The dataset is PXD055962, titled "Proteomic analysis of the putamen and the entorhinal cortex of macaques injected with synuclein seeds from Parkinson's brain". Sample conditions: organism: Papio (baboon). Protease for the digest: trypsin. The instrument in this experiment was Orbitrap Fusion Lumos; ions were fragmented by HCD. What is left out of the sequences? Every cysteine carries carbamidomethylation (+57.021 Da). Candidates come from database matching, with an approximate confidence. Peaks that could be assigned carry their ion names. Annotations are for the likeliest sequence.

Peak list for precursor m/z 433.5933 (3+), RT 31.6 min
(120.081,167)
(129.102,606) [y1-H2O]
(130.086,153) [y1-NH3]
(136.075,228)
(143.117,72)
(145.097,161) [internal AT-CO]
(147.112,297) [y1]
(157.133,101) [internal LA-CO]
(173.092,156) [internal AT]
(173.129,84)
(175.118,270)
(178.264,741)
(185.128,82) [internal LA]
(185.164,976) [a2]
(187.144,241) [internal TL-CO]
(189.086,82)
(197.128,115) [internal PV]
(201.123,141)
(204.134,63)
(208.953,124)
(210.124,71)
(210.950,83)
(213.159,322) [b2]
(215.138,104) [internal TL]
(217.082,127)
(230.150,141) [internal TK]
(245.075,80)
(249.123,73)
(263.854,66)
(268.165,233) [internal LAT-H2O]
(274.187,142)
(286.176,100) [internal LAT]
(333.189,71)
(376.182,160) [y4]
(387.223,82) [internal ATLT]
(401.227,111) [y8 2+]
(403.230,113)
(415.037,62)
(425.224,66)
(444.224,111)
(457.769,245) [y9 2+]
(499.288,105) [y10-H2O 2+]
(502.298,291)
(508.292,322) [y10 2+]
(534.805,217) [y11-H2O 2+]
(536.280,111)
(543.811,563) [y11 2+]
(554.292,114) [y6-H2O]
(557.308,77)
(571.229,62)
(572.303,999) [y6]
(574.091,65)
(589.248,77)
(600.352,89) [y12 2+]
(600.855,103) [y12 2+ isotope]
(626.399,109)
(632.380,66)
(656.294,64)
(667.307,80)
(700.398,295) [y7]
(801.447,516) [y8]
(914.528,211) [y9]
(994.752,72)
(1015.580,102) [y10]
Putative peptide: VLATLTKPVGGDK
Probability: 0.99
Monoisotopic mass: 1297.7606 Da
Precursor error: -1.9 ppm
Matched intensity: 66%
Backbone bonds with an ion: 9 of 12
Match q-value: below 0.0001
Measured neutral mass: 1297.758 Da
Residues the ladder does not order: P8-V9, G10-D12